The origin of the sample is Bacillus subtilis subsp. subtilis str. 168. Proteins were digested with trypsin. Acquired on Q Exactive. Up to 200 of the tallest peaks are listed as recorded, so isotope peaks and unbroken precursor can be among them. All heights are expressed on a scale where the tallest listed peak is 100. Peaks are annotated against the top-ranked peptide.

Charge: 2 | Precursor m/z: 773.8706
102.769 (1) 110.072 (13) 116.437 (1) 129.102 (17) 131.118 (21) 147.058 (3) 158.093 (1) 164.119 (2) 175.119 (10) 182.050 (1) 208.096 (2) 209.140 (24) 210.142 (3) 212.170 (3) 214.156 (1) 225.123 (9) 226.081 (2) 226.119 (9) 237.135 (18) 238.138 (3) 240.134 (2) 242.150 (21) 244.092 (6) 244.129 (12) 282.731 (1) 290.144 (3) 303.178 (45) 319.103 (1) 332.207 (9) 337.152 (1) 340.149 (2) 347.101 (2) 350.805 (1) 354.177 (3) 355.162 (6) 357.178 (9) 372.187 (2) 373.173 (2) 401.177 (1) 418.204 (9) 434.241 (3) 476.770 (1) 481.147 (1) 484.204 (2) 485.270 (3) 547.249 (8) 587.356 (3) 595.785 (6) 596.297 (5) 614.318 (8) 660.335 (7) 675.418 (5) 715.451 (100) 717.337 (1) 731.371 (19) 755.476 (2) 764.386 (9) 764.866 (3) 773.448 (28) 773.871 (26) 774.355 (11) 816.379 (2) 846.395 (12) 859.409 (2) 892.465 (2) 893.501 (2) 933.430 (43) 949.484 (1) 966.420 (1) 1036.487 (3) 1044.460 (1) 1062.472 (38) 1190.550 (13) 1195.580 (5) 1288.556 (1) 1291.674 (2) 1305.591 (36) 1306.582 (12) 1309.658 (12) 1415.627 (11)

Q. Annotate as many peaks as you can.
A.
- y1-17, 158.093
- y1, 175.119
- a2, 214.156
- b2-17, 225.123
- b2, 242.150
- internal QD, 244.092
- internal DK, 244.129
- y3, 303.178
- b3-17, 340.149
- internal DKE-18, 355.162
- b3, 357.178
- internal QDK, 372.187
- internal DKE, 373.173
- y4-17, 401.177
- y4, 418.204
- b4, 485.270
- y5, 547.249
- y11(2+), 595.785
- b5-18, 596.297
- b5, 614.318
- y6, 660.335
- y13(2+), 717.337
- y7, 731.371
- precursor-18(2+), 764.866
- precursor(2+), 773.871
- b7, 816.379
- y8, 846.395
- y9, 933.430
- y10-18, 1044.460
- y10, 1062.472
- y11, 1190.550
- y12-17, 1288.556
- y12, 1305.591
- y13-18, 1415.627

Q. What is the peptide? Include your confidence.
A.
- IQDKESDAIEDGAR [99%]

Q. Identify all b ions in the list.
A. b2, b3, b4, b5 and b7.

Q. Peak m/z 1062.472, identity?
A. m/z 1062.472 corresponds to y10, i.e. the last 10 residues (ESDAIEDGAR), charge 1+.

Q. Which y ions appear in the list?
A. y1, y3, y4, y5, y6, y7, y8, y9, y10, y11, y12 and y13.